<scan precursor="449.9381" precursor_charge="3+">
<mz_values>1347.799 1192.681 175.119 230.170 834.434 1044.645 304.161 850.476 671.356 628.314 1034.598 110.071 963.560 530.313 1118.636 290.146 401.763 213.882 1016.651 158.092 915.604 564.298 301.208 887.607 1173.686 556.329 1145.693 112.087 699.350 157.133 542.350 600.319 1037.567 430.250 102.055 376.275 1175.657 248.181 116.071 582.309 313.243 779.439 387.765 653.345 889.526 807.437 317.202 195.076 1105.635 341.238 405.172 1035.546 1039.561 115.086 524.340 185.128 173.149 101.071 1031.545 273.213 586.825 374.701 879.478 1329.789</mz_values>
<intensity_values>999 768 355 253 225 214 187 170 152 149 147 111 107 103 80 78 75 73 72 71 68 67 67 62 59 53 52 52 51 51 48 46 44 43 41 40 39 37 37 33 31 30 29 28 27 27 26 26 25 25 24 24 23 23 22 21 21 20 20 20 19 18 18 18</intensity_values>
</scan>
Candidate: (tmt)-SQK(tmt)LEER - 95%
PTMs: a TMT 6/10/11-plex tag on the N-terminus and a TMT 6/10/11-plex tag on K3
Chemical formula: C52[13C]8H104N14[15N]2O18
Precursor mass error: +0.1 ppm
Matched intensity: 44%
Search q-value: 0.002
Protein match: Nuclear mitotic apparatus protein 1 (NUMA1, Q14980)
Taxon: Homo sapiens
Observed mass: 1346.792 Da
Residues whose order the peaks leave open: Q2-K3
Identified fragments: 1347.799 (prec), 175.119 (y1), 230.170 (cleaved tag), 1044.645 (b5), 304.161 (y2), 401.763 (b3^2), 1016.651 (a5), 158.092 (y1-NH3), 915.604 (b4), 887.607 (a4), 1173.686 (b6), 1145.693 (a6), 112.087 (immonium R-NH3), 102.055 (immonium E), 317.202 (b1), 101.071 (immonium Q)

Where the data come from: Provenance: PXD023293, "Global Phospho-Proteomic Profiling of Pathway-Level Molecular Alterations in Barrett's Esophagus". Source organism: Homo sapiens. Sample conditions: material: esophageal biopsy; multiplexed: Barrett's esophagus, paired adjacent normal and non-Barrett's control biopsies. Proteins were digested with trypsin. Source instrument: Q Exactive HF-X. Where isotope peaks gave a fragment's charge, it was converted to its singly charged m/z.